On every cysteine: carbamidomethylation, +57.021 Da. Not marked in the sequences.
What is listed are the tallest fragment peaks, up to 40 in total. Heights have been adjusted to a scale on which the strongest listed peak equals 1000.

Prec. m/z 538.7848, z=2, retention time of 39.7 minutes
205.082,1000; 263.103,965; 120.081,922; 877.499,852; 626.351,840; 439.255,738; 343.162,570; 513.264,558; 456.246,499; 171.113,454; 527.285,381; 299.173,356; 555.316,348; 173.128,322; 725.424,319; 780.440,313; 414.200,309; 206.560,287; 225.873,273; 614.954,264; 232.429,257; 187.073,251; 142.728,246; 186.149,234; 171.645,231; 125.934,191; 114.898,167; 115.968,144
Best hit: VLDGAVAVFDA [firm, 99%]
Mods: none; Calculated monoisotopic mass: 1075.5550 Da; Matched intensity: 42%; Bond coverage: 5 of 10; Stretches of unproven order: V1-A5, D10-A11
Peak assignments: 120.08 -> imm(F); 187.07 -> y2-H2O; 205.08 -> y2; 299.17 -> GAVA internal; 343.16 -> DGAV internal; 456.25 -> b5; 555.32 -> b6; 626.35 -> b7; 725.42 -> b8

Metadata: Source species: Ferrimicrobium acidiphilum DSM 19497. Protease: trypsin. Precursors were fragmented using HCD; instrument: Orbitrap Fusion.